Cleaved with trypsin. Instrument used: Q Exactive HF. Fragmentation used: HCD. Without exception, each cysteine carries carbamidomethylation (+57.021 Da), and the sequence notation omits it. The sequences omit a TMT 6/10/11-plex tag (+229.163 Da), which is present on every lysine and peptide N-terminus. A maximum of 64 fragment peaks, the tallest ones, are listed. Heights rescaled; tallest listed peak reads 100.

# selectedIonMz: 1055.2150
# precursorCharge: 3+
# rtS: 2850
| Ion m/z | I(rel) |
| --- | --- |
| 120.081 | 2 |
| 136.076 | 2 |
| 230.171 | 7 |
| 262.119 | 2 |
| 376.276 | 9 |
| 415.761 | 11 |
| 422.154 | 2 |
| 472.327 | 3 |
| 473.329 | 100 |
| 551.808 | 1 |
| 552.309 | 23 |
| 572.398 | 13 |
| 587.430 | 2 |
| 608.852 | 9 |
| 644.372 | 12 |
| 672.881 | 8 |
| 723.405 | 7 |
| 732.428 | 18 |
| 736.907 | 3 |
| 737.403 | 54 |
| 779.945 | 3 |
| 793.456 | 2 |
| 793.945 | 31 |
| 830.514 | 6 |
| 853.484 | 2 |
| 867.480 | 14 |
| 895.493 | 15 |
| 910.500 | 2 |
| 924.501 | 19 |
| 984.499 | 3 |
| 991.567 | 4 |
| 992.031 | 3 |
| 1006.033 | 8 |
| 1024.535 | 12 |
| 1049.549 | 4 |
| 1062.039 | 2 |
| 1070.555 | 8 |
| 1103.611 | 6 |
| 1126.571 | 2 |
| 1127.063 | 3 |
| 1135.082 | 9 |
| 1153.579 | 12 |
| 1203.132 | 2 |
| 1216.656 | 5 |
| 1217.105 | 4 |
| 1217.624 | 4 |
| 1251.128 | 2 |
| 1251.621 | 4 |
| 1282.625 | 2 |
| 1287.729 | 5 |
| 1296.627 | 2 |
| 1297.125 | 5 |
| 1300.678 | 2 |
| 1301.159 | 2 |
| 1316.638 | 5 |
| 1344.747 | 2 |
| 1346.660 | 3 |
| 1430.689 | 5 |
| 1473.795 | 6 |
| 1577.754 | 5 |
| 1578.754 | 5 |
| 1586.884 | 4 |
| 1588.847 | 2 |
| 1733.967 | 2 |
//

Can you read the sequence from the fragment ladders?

The precursor ion at m/z 1055.2150 carries charge 3+, so its neutral mass is 3162.623 Da.

Stepping through the y ions from the C-terminus, beginning from water plus a proton (19.018):
y1 376.276: +357.258 = K(+229.16)
y2 473.329: +97.053 = P
y3 572.398: +99.069 = V
y4 732.428: +160.030 = C(+57.02)
y5 895.493: +163.065 = Y
y6 1024.535: +129.042 = E
y7 1153.579: +129.044 = E
y8 1316.638: +163.059 = Y
y9 1430.689: +114.051 = N
y10 1577.754: +147.065 = F
Subtracting the last y ion from MH+: 1585.88 = a gap that this step does not resolve

b ions: N-terminus first, starting mass one proton (1.007):
b1 587.430: +586.423 = K(+229.16) with the terminal +229.16
b3 830.514: +243.084 = possibly D + Q, or E + N, or G + W (order not shown)
b? 1103.611: +273.097 = possibly C(+57.02) + L/I, or S + W (order not shown)
b? 1287.729: +184.118 = possibly A + L/I (order not shown)
b? 1344.747: +57.018 = G
b? 1473.795: +129.048 = E
b? 1586.884: +113.089 = L/I

These steps get as far as K[243.084][273.097][184.118]GELFNYEEYCVPK, leaving the gaps open. Read L as L or I.

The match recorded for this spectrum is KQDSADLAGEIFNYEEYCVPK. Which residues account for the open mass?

- QD: calculated 243.086, observed 243.084
- SAD: calculated 273.096, observed 273.097
- LA: calculated 184.121, observed 184.118
The peptide's calculated mass is 3162.615 Da.

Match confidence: confident, 99%
Explained peaks: 376.276 = y1, 473.329 = y2, 572.398 = y3, 732.428 = y4, 895.493 = y5, 1024.535 = y6, 1153.579 = y7, 1316.638 = y8, 1430.689 = y9, 1577.754 = y10, 587.430 = b1, 830.514 = b3, 415.761 = b3²⁺, 1103.611 = b6, 552.309 = b6²⁺, 608.852 = b7²⁺, 1287.729 = b8, 644.372 = b8²⁺, 1344.747 = b9, 672.881 = b9²⁺, 1473.795 = b10, 737.403 = b10²⁺, 1586.884 = b11, 793.945 = b11²⁺, 867.480 = b12²⁺, 924.501 = b13²⁺, 1006.033 = b14²⁺, 1070.555 = b15²⁺, 1135.082 = b16²⁺, 1296.627 = b18²⁺, 1062.039 = b15-NH3²⁺, 1126.571 = b16-NH3²⁺, 1049.549 = precursor-NH3³⁺, 262.119 = int(FN), 422.154 = int(YEE), 120.081 = imm F, 136.076 = imm Y, 230.171 = intact tag, 1127.063 = b16-NH3²⁺ 13C, 1297.125 = b18²⁺ 13C, 1578.754 = y10 13C